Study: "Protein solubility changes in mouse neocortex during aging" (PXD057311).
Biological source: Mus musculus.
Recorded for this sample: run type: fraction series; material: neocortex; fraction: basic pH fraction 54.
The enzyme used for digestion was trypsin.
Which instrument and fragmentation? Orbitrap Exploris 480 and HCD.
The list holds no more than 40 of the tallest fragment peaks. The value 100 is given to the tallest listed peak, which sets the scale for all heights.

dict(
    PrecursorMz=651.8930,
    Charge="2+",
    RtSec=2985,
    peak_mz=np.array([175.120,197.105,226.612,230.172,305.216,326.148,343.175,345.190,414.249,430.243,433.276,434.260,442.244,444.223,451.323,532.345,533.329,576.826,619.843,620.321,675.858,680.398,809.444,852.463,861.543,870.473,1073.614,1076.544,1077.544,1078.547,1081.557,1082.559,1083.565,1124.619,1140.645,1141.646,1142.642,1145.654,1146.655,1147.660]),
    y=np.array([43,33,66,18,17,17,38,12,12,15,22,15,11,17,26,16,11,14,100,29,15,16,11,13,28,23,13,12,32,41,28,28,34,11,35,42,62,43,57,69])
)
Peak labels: 343.175 [b3+] | 861.543 [y5+] | 451.323 [y1+] | 305.216 [tag ion] | 326.148 [b3-NH3+] | 852.463 [b8+] | 414.249 [a4+] | 442.244 [b4+]
Top hit: [+42.0106]-SGRVPLAEK[+304.2071]
Posterior probability: 90%
PTMs: acetylation on the N-terminus and a TMTpro tag on K9
Calculated mass: 1301.7628 Da
Explained intensity: 14%
Cleavages seen: 3 of 8
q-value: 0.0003
Organism: Mus musculus
Stretches of unproven order: S1-R3, P5-E8